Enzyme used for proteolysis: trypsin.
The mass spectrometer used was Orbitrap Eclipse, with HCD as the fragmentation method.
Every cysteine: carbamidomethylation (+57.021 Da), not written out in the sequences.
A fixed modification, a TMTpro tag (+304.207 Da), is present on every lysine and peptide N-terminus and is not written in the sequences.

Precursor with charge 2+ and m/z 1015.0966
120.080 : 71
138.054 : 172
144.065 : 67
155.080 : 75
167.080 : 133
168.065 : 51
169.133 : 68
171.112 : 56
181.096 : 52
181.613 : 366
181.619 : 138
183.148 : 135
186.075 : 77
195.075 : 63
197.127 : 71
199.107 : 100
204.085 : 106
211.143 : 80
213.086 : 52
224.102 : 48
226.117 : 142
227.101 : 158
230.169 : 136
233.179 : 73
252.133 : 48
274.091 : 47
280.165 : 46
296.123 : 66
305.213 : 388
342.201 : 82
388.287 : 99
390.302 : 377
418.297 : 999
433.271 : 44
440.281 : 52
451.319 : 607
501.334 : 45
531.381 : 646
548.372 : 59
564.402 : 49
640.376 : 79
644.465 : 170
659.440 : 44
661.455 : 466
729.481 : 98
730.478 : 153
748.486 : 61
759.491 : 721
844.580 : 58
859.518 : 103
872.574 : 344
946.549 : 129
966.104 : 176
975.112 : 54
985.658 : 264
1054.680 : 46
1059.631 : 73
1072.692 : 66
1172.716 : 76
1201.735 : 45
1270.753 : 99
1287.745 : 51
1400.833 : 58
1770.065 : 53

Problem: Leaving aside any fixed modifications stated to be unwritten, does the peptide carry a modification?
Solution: Yes. Reportable: phosphorylation on S9.

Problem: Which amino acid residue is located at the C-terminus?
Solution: Lysine, i.e. K.

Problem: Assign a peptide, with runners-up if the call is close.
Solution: IILDLISES(ph)PIK (near certain, 99%)

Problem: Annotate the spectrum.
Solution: b1 (418.297), b4 (759.491), b2 (531.381), y1 (451.319), y3 (661.455), cleaved tag (305.213), a1 (390.302), b5 (872.574), b6 (985.658), prec-H3PO4^2+ (966.104), b3 (644.465), y4-H3PO4 (730.478), PI-CO internal (183.148), y6-H3PO4 (946.549), y5-H3PO4 (859.518), b9-H3PO4 (1270.753), ILD internal (342.201), PI internal (211.143), y8-H3PO4 (1172.716), y7-H3PO4 (1059.631), b7 (1072.692), a5 (844.580), y10-H3PO4 (1400.833), y9-H3PO4 (1287.745), y2 (564.402), b7-H2O (1054.680), b8 (1201.735)

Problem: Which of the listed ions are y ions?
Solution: y1, y2 and y3.